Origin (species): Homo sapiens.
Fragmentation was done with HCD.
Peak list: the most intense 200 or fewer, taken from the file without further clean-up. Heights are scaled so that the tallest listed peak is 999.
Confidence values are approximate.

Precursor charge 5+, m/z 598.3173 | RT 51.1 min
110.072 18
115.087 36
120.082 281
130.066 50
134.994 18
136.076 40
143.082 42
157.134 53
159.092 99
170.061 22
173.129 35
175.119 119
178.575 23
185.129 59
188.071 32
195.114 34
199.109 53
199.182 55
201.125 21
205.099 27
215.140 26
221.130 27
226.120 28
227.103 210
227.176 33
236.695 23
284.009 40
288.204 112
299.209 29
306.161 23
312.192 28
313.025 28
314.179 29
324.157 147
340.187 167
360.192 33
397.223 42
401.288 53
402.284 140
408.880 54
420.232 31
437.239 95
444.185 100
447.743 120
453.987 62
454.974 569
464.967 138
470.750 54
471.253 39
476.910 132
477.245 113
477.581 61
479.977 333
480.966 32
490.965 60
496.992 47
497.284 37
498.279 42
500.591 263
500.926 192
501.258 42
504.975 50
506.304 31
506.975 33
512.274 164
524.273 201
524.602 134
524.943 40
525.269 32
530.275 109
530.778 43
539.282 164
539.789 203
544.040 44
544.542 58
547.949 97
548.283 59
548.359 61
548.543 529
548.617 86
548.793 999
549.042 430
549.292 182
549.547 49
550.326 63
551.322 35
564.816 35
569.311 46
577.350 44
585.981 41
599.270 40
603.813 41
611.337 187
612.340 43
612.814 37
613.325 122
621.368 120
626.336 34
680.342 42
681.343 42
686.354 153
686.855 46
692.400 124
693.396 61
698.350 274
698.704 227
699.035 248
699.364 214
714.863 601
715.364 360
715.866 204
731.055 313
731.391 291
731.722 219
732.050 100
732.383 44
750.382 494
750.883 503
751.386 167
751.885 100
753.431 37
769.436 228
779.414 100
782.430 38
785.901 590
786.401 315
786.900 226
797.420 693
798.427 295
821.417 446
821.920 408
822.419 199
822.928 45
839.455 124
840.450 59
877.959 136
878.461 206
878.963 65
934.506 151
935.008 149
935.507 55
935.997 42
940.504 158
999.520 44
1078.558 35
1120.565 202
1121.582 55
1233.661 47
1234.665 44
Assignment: WPLTAEVPPELLAAAGFFHTGHQDKVR
Reliability: very strong
PTMs: none
Theoretical neutral mass: 2986.5454 Da
Error: +1.6 ppm
Matched intensity: 69%
Backbone bonds with an ion: 20 of 26
Protein's organism: Homo sapiens
Order taken from the database: W1-L3, P9-E10, H22-D24, K25-V26
Annotated peaks: y1 at 175.119, y3 at 402.284, y6 at 782.430, y7 at 839.455, y7++ at 420.232, y8 at 940.504, y8++ at 470.750, y9++ at 539.282, y10++ at 612.814, y10+++ at 408.880, y11++ at 686.354, y12++ at 714.863, y12+++ at 476.910, y13++ at 750.382, y13+++ at 500.591, y14++ at 785.901, y14+++ at 524.273, y15++ at 821.417, y15+++ at 547.949, y16++ at 877.959, y17++ at 934.506, y19+++ at 698.704, y20+++ at 731.055, b3 at 397.223, b4 at 498.279, b5 at 569.311, b6 at 698.350, b7 at 797.420, b10 at 1120.565, b11 at 1233.661, y5-H2O++ at 314.179, y9-H2O++ at 530.275, y10-H2O++ at 603.813, b6-H2O at 680.342, b7-H2O at 779.414, internal AA-CO at 115.087, internal AA at 143.082, internal LA-CO at 157.134, internal LA at 185.129, internal PP at 195.114, internal PE-CO at 199.109, internal LL-CO at 199.182, internal GF at 205.099, internal LT at 215.140, internal PE at 227.103, internal LL at 227.176, internal PLT at 312.192, internal PPE at 324.157, internal PEL at 340.187, internal PPEL at 437.239, internal PLTAE at 512.274, internal PPELL at 550.326, immonium H at 110.072, immonium F at 120.082, immonium W at 159.092, y8++ isotope at 471.253, y12+++ isotope at 477.245, y12+++ 2nd isotope at 477.581, y13+++ isotope at 500.926, y13+++ 2nd isotope at 501.258, y14+++ isotope at 524.602, y9-H2O++ isotope at 530.778, y9++ isotope at 539.789, y15+++ isotope at 548.283, y15+++ 2nd isotope at 548.617, y11++ isotope at 686.855, y19+++ isotope at 699.035, y19+++ 2nd isotope at 699.364, y12++ isotope at 715.364, y12++ 2nd isotope at 715.866, y20+++ isotope at 731.391, y20+++ 2nd isotope at 731.722, y20+++ 3rd isotope at 732.050, y13++ isotope at 750.883, y13++ 2nd isotope at 751.386, y13++ 3rd isotope at 751.885, y14++ isotope at 786.401, y14++ 2nd isotope at 786.900, b7 isotope at 798.427, y15++ isotope at 821.920, y15++ 2nd isotope at 822.419, y15++ 3rd isotope at 822.928, y16++ isotope at 878.461, y16++ 2nd isotope at 878.963, y17++ isotope at 935.008, y17++ 2nd isotope at 935.507, b11 isotope at 1234.665